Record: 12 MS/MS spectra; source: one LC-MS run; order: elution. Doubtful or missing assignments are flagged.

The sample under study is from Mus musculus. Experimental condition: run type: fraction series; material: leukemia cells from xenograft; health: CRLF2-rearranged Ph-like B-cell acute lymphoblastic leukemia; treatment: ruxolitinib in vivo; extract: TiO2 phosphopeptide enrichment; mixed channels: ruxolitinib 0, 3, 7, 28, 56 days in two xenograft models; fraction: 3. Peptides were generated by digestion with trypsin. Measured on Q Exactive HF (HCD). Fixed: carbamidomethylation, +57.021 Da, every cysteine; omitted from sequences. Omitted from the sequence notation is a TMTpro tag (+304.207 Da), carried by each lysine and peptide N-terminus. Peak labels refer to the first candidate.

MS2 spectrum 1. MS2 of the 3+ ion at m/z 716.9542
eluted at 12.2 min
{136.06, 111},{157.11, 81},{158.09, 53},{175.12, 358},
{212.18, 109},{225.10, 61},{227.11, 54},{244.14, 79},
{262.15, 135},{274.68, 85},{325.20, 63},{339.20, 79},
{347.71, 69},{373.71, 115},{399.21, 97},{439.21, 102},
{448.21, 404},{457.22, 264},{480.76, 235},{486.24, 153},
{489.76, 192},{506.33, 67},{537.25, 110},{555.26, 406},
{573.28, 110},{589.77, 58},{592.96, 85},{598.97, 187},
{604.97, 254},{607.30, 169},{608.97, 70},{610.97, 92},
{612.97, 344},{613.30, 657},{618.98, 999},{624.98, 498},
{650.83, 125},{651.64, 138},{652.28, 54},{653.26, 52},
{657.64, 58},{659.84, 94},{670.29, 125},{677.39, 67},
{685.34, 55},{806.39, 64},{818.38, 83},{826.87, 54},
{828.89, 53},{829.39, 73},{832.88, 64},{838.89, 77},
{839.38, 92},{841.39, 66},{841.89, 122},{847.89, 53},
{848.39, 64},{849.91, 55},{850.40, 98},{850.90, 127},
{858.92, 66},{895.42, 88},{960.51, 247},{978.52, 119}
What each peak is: [(175.12, "y1 +R"), (262.15, "y2 +S"), (399.21, "y3 +H"), (486.24, "y4 +S"), (274.68, "b2(2+) +SR"), (677.39, "b3 +E"), (339.20, "b3(2+)"), (157.11, "y1-H2O"), (158.09, "y1-NH3"), (244.14, "y2-H2O"), (555.26, "y5-H3PO4"), (670.29, "y6-H3PO4"), (373.71, "b4-H3PO4(2+)"), (960.51, "b6-H3PO4"), (480.76, "b6-H3PO4(2+)")]
Match: SRES(+79.97)VDS(+79.97)RDS(+79.97)SHSR
Match probability: 90%
Species: Mus musculus | Measured neutral mass: 2147.841 Da | Residues the ladder does not order: S1-R2, S4-S10

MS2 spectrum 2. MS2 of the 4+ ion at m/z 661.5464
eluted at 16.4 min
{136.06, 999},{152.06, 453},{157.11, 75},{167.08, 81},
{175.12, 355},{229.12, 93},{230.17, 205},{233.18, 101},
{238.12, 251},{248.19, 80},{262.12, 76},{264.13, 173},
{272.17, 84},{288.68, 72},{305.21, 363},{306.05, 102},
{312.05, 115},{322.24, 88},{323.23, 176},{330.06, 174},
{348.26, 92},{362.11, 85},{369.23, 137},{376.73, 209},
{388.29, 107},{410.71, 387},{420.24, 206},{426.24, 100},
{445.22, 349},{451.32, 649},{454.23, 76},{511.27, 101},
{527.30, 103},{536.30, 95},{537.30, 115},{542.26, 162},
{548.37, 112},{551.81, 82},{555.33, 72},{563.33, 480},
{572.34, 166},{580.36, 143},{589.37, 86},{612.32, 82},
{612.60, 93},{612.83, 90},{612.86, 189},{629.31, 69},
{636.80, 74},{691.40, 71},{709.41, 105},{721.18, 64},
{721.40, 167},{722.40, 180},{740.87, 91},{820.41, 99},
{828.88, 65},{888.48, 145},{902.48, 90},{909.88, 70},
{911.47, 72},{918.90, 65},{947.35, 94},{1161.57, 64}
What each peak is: [(451.32, "y1 +K"), (580.36, "y2 +E"), (709.41, "y3 +E"), (911.47, "y5 +SD"), (420.24, "b1 +D"), (288.68, "b2(2+) +R"), (820.41, "b4 +ED"), (410.71, "b4(2+)"), (563.33, "y2-NH3"), (691.40, "y3-H2O"), (445.22, "b5-H3PO4(2+)"), (636.80, "parent-H3PO4(4+)"), (305.21, "tag ion")]
Match: DREDS(+79.97)PERCSDSDEEK selected as M+1
Match probability: 90%
Could also be: DREDSPERCS(+79.97)DSDEEK selected as M+1, 5%
Species: Mus musculus | Measured neutral mass: 2642.156 Da (M+1 peak) | Residues the ladder does not order: E3-D4, S5-D11, S12-D13

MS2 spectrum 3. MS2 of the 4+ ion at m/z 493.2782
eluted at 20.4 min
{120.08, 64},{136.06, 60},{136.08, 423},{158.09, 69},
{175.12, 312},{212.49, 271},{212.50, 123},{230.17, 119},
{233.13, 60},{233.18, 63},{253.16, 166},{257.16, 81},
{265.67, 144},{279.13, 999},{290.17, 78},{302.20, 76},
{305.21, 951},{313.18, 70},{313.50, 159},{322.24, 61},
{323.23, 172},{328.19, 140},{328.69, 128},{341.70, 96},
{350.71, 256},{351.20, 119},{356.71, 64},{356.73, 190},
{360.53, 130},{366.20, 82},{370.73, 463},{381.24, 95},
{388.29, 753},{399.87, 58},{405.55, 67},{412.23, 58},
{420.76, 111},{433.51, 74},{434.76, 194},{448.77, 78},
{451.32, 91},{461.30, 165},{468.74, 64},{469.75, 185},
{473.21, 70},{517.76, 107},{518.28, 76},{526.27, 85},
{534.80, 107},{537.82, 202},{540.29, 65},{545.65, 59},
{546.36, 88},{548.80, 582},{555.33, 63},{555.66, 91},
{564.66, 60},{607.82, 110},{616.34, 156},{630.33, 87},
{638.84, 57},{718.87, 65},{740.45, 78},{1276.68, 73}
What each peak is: [(279.13, "y2 +PY"), (302.20, "b3(2+) +R(+28.03)GG"), (740.45, "b4 +H"), (370.73, "b4(2+)"), (434.76, "b5(2+) +Q"), (290.17, "b5(3+)"), (328.19, "b6(3+) +N"), (548.80, "b7(2+) +N"), (366.20, "b7(3+)"), (630.33, "b8(2+) +Y"), (564.66, "b9(3+) +K"), (540.29, "b7-NH3(2+)"), (136.08, "imm(Y)"), (305.21, "tag ion")]
Match: R(+28.03)GGHQNNYKPY
Match probability: 85%
Species: Mus musculus | Measured neutral mass: 1969.084 Da | Residues the ladder does not order: R1-G3, P10-Y11

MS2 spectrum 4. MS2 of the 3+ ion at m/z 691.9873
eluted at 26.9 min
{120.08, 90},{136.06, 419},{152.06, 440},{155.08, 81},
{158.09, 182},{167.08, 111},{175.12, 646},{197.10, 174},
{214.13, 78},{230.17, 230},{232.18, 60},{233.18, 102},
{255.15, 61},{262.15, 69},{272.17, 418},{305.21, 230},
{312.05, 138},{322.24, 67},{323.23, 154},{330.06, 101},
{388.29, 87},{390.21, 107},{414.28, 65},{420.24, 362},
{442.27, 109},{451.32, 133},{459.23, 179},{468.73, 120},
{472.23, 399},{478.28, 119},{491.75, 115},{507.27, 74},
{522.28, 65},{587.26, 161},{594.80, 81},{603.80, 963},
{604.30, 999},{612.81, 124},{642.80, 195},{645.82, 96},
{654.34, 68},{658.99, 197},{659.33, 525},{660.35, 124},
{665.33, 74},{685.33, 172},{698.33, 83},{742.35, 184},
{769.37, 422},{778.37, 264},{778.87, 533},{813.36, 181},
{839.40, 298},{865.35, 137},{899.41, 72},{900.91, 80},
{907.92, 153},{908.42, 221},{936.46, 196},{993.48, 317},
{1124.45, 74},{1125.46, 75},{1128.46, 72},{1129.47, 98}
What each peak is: [(175.12, "y1 +R"), (262.15, "y2 +S"), (390.21, "y3 +Q"), (420.24, "b1 +D"), (507.27, "b2 +S"), (654.34, "b3 +F"), (769.37, "b4 +D"), (491.75, "b6(2+) +GR"), (645.82, "b10(2+)"), (158.09, "y1-NH3"), (459.23, "y4-H3PO4"), (685.33, "y6-H3PO4"), (742.35, "y7-H3PO4"), (839.40, "y8-H3PO4"), (936.46, "y9-H3PO4"), (468.73, "y9-H3PO4(2+)"), (993.48, "y10-H3PO4"), (603.80, "y12-H3PO4(2+)"), (778.37, "y15-H3PO4(2+)"), (658.99, "parent-H3PO4(3+)"), (120.08, "imm(F)"), (305.21, "tag ion"), (604.30, "y12-H3PO4(2+) iso1"), (659.33, "parent-H3PO4(3+) iso1"), (778.87, "y15-H3PO4(2+) iso1")]
Match: DSFDGRGPPGPES(+79.97)QSR selected as M+1
Match probability: 95%
Species: Mus musculus | Measured neutral mass: 2072.940 Da (M+1 peak) | Residues the ladder does not order: G5-R6, G7-G10, P11-S13

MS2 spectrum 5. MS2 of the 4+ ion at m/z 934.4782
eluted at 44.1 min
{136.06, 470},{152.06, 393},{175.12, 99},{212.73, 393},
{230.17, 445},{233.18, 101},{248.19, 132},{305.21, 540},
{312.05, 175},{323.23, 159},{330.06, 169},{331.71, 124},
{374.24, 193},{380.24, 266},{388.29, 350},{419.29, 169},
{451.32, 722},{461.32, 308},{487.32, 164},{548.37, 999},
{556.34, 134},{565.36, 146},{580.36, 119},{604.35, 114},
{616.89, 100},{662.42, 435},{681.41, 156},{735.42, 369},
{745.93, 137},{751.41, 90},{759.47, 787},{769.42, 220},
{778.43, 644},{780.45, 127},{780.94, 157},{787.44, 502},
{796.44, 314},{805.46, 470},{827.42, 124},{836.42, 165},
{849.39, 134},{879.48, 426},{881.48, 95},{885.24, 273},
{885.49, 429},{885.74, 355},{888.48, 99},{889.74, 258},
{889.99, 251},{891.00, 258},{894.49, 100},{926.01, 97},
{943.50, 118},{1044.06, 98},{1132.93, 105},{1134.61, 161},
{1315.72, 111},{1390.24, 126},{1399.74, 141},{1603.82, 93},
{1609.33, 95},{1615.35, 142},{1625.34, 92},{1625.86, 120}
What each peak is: [(451.32, "y1 +K"), (565.36, "y2 +N"), (662.42, "y3 +P"), (331.71, "y3(2+)"), (759.47, "y4 +P"), (380.24, "y4(2+)"), (735.42, "y10(2+)"), (891.00, "y13(2+) +PVD"), (461.32, "b1 +R"), (616.89, "b5(2+)"), (681.41, "b6(2+) +E"), (745.93, "b7(2+) +E"), (780.45, "b8-H3PO4(2+)"), (305.21, "tag ion"), (780.94, "b8-H3PO4(2+) iso1")]
Match: RPNKQEES(+79.97)ES(+79.97)PVDRPLTENPPNK selected as M+1
Match probability: 70%
Could also be: RPNKQEES(+79.97)ESPVDRPLT(+79.97)ENPPNK selected as M+1, 25%; RPNKQEESES(+79.97)PVDRPLT(+79.97)ENPPNK selected as M+1, 5%
Species: Mus musculus | Measured neutral mass: 3733.884 Da (M+1 peak)

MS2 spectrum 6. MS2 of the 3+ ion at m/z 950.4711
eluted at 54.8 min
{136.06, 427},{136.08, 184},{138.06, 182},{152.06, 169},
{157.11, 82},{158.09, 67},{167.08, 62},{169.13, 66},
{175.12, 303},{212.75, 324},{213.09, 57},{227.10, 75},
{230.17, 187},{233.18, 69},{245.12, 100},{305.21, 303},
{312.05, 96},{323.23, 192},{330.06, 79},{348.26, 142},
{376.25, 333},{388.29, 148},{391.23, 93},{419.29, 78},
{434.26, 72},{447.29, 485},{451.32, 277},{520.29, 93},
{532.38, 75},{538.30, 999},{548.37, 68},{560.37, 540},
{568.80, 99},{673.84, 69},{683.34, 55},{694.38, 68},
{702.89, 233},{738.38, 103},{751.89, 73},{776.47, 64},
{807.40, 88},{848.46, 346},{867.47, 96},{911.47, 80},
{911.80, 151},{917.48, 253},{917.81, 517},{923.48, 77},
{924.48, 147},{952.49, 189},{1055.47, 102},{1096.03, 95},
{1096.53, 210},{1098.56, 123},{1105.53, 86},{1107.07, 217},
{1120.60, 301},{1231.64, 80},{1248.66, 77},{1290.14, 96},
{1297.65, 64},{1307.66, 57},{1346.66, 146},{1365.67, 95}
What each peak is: [(175.12, "y1 +R"), (538.30, "y4 +YIS"), (924.48, "y8"), (1120.60, "y10 +PV"), (1248.66, "y11 +Q"), (702.89, "y12(2+) +R"), (848.46, "b5"), (157.11, "y1-H2O"), (158.09, "y1-NH3"), (245.12, "y2-NH3"), (520.29, "y4-H2O"), (694.38, "y12-NH3(2+)"), (923.48, "y17-H3PO4(2+)"), (1231.64, "b10-H3PO4"), (1346.66, "b11-H3PO4"), (673.84, "b11-H3PO4(2+)"), (751.89, "b12-H3PO4(2+)"), (1107.07, "b19-H3PO4(2+)"), (917.48, "parent-H3PO4(3+)"), (136.08, "imm(Y)"), (305.21, "tag ion"), (917.81, "parent-H3PO4(3+) iso1")]
Match: GNRTDGS(+79.97)ISGDRQPVTVADYISR selected as M+1
Match probability: 55%
Could also be: GNRTDGSIS(+79.97)GDRQPVTVADYISR selected as M+1, 30%
Species: Mus musculus | Measured neutral mass: 2848.391 Da (M+1 peak)

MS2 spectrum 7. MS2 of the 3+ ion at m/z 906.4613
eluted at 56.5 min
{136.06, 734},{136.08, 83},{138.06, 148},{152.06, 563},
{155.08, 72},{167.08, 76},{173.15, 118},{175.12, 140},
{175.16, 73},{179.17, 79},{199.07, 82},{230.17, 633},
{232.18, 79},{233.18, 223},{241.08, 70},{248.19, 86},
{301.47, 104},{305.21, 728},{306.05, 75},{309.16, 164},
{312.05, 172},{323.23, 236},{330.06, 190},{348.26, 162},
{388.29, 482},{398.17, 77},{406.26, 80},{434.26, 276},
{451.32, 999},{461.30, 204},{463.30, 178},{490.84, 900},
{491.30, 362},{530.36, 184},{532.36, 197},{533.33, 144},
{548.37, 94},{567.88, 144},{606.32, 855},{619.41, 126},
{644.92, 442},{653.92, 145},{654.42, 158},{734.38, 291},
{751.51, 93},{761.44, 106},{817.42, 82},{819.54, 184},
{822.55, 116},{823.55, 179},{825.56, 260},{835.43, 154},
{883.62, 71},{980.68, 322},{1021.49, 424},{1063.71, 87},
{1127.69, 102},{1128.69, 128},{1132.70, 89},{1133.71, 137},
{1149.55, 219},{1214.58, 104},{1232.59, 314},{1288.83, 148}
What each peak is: [(451.32, "y1 +K"), (883.62, "y2 +K"), (980.68, "y3 +P"), (490.84, "y3(2+)"), (491.30, "b1 +W"), (606.32, "b2 +D"), (734.38, "b3 +Q"), (835.43, "b4 +T"), (1021.49, "b6 +AD"), (1149.55, "b7 +Q"), (1063.71, "y4-H3PO4"), (532.36, "y4-H3PO4(2+)"), (567.88, "y5-H3PO4(2+)"), (1288.83, "y7-H3PO4"), (644.92, "y7-H3PO4(2+)"), (817.42, "b4-H2O"), (1232.59, "b8-H3PO4"), (463.30, "a1"), (155.08, "internal PG"), (530.36, "internal PK"), (305.21, "tag ion")]
Match: WDQTADQT(+79.97)PGAT(+79.97)PKK selected as M+1
Match probability: 99%
Species: Mus musculus | Measured neutral mass: 2716.362 Da (M+1 peak) | Residues the ladder does not order: A5-D6, T8-T12

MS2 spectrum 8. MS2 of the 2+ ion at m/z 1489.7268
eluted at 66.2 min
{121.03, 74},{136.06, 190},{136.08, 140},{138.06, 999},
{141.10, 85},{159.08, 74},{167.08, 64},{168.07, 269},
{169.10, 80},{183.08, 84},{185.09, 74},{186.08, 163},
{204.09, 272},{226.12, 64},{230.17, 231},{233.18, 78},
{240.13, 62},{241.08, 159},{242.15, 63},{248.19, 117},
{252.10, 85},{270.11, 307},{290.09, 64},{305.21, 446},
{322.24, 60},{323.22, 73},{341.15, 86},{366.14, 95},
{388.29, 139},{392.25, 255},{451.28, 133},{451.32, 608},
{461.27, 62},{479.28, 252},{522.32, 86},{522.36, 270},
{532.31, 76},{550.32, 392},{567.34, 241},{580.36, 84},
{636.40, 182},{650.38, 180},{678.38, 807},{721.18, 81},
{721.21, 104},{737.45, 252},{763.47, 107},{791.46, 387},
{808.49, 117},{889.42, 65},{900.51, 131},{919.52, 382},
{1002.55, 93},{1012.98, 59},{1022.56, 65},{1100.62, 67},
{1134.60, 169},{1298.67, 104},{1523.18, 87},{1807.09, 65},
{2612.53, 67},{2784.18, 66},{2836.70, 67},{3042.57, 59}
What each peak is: [(451.32, "y1 +K"), (522.36, "y2 +A"), (636.40, "y3 +N"), (737.45, "y4 +T"), (900.51, "y5 +Y"), (1100.62, "y7 +SL"), (392.25, "b1 +S"), (479.28, "b2 +S"), (550.32, "b3 +A"), (678.38, "b4 +Q"), (791.46, "b5 +L"), (919.52, "b6 +Q"), (1134.60, "b8 +TN"), (461.27, "b2-H2O"), (532.31, "b3-H2O"), (1002.55, "b7-H2O"), (451.28, "a2"), (522.32, "a3"), (650.38, "a4"), (763.47, "a5"), (159.08, "internal SA"), (167.08, "internal PS-H2O"), (185.09, "internal PS"), (242.15, "internal QL"), (136.08, "imm(Y)"), (305.21, "tag ion")]
Match: SSAQLQTNYPSS(+79.97)DNSLYTNAK selected as M+1
Match probability: 45%
Could also be: SSAQLQTNYPS(+79.97)SDNSLYTNAK selected as M+1, 40%; SSAQLQTNY(+79.97)PSSDNSLYTNAK selected as M+1, 10%
Species: Mus musculus | Measured neutral mass: 2977.439 Da (M+1 peak)

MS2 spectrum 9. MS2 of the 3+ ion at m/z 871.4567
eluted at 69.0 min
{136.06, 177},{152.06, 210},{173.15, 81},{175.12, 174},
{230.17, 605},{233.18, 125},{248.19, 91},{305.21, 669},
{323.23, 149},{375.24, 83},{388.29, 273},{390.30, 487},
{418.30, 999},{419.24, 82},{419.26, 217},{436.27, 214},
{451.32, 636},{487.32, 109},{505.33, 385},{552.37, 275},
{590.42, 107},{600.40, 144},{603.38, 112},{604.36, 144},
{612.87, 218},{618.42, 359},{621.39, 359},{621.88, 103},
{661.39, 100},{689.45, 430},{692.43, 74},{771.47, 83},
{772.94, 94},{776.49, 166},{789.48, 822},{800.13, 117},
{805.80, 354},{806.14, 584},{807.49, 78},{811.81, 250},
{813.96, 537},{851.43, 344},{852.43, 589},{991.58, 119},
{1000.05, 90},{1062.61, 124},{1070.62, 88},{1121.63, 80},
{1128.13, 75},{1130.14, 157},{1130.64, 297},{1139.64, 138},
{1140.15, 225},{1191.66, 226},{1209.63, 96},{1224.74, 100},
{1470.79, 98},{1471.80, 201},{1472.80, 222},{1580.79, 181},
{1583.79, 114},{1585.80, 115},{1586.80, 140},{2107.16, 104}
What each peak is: [(451.32, "y1 +K"), (552.37, "y2 +T"), (418.30, "b1 +I"), (505.33, "b2 +S"), (618.42, "b3 +L"), (689.45, "b4 +A"), (776.49, "b5 +S"), (991.58, "b7 +SQ"), (1062.61, "b8 +A"), (1191.66, "b9 +E"), (621.39, "y3-H3PO4"), (692.43, "y4-H3PO4"), (789.48, "y5-H3PO4"), (487.32, "b2-H2O"), (600.40, "b3-H2O"), (813.96, "b13-H3PO4(2+)"), (390.30, "a1"), (590.42, "a3"), (305.21, "tag ion")]
Match: ISLASSQAEPVRT(+79.97)PAS(+79.97)TK selected as M+1
Match probability: 95%
Species: Mus musculus | Measured neutral mass: 2611.348 Da (M+1 peak) | Residues the ladder does not order: S6-Q7, P10-S16

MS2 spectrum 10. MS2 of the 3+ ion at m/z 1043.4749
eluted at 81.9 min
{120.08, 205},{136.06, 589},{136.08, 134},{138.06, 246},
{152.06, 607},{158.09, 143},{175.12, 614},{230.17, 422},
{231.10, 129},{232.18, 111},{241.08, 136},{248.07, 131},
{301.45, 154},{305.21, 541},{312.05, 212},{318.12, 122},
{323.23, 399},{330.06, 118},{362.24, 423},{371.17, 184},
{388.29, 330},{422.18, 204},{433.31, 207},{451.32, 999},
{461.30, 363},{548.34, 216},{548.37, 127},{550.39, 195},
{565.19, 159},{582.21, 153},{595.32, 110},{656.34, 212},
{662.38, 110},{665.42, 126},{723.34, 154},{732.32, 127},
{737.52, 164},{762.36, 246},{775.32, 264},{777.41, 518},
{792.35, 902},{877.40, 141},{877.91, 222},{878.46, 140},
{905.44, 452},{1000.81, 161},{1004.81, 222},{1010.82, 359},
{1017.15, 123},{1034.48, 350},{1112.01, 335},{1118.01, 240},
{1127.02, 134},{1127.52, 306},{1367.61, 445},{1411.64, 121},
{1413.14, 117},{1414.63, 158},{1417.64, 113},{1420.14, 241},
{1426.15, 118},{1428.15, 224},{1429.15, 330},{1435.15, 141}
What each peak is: [(175.12, "y1 +R"), (422.18, "y3 +SC"), (582.21, "y4 +C"), (792.35, "y6 +PL"), (905.44, "y7 +L"), (1034.48, "y8 +E"), (1367.61, "y11 +GFE"), (762.36, "y12(2+) +R"), (877.40, "y14(2+) +TE"), (362.24, "b1 +G"), (461.30, "b2 +V"), (548.34, "b3 +S"), (662.38, "b4 +N"), (777.41, "b5 +D"), (878.46, "b6 +T"), (158.09, "y1-NH3"), (318.12, "y2-NH3"), (565.19, "y4-NH3"), (775.32, "y6-NH3"), (1127.02, "y19-H3PO4(2+)"), (1428.15, "b23-H3PO4(2+)"), (433.31, "a2"), (231.10, "internal ET"), (248.07, "internal CS"), (371.17, "internal PLC"), (120.08, "imm(F)"), (305.21, "tag ion"), (877.91, "y14(2+) iso1"), (1127.52, "y19-H3PO4(2+) iso1")]
Match: GVSNDTS(+79.97)SLETERGFEELPLCSCR selected as M+1
Match probability: 70%
Could also be: GVSNDTSS(+79.97)LETERGFEELPLCSCR selected as M+1, 25%
Species: Mus musculus | Measured neutral mass: 3127.403 Da (M+1 peak)

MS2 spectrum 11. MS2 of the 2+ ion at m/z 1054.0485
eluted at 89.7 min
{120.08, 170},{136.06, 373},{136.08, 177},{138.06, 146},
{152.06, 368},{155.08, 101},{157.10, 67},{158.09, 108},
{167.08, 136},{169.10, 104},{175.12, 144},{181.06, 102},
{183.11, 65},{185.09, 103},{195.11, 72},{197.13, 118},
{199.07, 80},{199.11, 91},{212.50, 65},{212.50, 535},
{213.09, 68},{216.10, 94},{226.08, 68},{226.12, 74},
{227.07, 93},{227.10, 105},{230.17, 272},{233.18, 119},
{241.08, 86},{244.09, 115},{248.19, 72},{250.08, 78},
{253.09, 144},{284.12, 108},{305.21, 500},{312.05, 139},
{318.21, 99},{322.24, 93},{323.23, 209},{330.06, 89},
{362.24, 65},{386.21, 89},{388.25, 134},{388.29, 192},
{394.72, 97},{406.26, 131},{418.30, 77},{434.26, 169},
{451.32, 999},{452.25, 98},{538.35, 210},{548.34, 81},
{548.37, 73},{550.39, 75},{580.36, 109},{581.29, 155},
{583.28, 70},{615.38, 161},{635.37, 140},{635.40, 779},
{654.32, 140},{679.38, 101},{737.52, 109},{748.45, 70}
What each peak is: [(175.12, "y1 +R"), (583.28, "y5"), (654.32, "y6 +A"), (406.26, "b1 +T"), (635.37, "b3 +TQ"), (748.45, "b4 +I"), (158.09, "y1-NH3"), (136.08, "imm(Y)"), (305.21, "tag ion")]
Match: TTQITQYLAEAGYTSR
Match probability: 75%
Measured neutral mass: 2106.082 Da

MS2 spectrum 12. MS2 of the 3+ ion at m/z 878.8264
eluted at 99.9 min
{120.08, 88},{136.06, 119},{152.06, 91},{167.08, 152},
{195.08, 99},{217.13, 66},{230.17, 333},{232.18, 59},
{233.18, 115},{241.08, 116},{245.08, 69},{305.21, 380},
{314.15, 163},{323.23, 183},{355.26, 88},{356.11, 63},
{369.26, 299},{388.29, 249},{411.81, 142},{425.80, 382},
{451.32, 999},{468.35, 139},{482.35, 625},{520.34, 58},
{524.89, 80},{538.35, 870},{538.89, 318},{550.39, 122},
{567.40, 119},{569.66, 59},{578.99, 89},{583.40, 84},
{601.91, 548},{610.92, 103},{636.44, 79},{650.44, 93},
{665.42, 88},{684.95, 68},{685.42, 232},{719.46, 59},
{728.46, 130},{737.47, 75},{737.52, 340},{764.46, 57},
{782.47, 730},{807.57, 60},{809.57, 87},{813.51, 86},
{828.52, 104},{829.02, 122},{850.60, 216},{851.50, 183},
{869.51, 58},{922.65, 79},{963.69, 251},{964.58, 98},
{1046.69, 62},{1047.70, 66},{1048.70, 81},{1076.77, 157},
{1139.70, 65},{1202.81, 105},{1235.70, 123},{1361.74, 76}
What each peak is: [(451.32, "y1 +K"), (538.35, "y2 +S"), (685.42, "y3 +F"), (782.47, "y4 +P"), (737.52, "b1 +K"), (369.26, "b1(2+)"), (850.60, "b2 +L"), (425.80, "b2(2+)"), (963.69, "b3 +L"), (482.35, "b3(2+)"), (1076.77, "b4 +L"), (538.89, "b4(2+)"), (567.40, "b5(2+) +G"), (520.34, "y2-H2O"), (764.46, "y4-H2O"), (851.50, "y5-H3PO4"), (964.58, "y6-H3PO4"), (1235.70, "y9-H3PO4"), (1202.81, "b6-H3PO4"), (601.91, "b6-H3PO4(2+)"), (650.44, "b7-H3PO4(2+)"), (737.47, "b9-H3PO4(2+)"), (120.08, "imm(F)"), (305.21, "tag ion")]
Match: KLLLGS(+79.97)PSSLS(+79.97)PFSK selected as M+1
Match probability: 95%
Species: Mus musculus | Measured neutral mass: 2633.457 Da (M+1 peak) | Residues the ladder does not order: S6-S11